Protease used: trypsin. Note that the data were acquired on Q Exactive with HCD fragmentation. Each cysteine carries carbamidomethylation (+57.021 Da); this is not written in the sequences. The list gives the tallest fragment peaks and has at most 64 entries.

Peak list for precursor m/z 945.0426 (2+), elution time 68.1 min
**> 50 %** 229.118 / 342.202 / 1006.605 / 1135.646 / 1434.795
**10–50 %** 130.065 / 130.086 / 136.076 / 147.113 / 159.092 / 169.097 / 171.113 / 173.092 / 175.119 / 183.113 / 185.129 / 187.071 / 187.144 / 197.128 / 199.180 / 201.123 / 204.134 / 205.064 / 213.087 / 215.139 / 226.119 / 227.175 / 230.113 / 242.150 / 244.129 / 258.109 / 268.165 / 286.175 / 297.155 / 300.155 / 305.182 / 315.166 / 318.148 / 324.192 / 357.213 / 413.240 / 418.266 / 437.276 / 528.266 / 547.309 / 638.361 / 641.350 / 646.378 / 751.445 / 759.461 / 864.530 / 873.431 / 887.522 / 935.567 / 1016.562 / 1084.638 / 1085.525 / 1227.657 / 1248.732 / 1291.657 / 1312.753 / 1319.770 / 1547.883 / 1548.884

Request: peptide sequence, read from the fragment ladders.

The neutral mass of the precursor (m/z 945.0426, 2+) is 1888.071 Da.

Take water plus a proton (19.018) as the start and read the y series from the C-terminus:
y1 175.119: +156.101 = R
y? 638.361: +463.242 = a gap that this step does not resolve
y? 751.445: +113.084 = L/I
y? 864.530: +113.085 = L/I
y? 935.567: +71.037 = A
y? 1006.605: +71.038 = A
y? 1135.646: +129.041 = E
y? 1248.732: +113.086 = L/I
y? 1319.770: +71.038 = A
y? 1434.795: +115.025 = D
y? 1547.883: +113.088 = L/I
Difference between MH+ and the last y ion: 341.19 = a gap that this step does not resolve

b ions: N-terminus first, starting mass one proton (1.007):
b2 229.118: +228.111 = maybe D + L/I, or E + V, or M + P; order not shown
b3 342.202: +113.084 = L/I
b? 641.350: +299.148 = maybe L/I + W; order not shown

That gives <228.111>LLDALEAALL<463.242>R; these steps do not settle the rest. Any L could be I.

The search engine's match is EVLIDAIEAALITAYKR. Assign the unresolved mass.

- EV: calculated 228.111, observed 228.111
- TAYK: calculated 463.243, observed 463.242
Peptide mass: 1888.067 Da (calculated).

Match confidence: confident
Assigned peaks: y1 175.119 | y5 638.361 | y6 751.445 | y7 864.530 | y8 935.567 | y9 1006.605 | y10 1135.646 | y11 1248.732 | y12 1319.770 | y13 1434.795 | y14 1547.883 | b2 229.118 | b3 342.202 | b6 641.350 | b3-H2O 324.192 | b4-H2O 437.276 | a2 201.123 | TA internal 173.092 | AI internal 185.129 | DA internal 187.071 | IT-CO internal 187.144 | IT-H2O internal 197.128 | LI-CO internal 199.180 | IT internal 215.139 | LI internal 227.175 | ITA-H2O internal 268.165 | ITA internal 286.175 | IDA internal 300.155 | LIDA internal 413.240 | imm Y 136.076 | y14 M+1 1548.884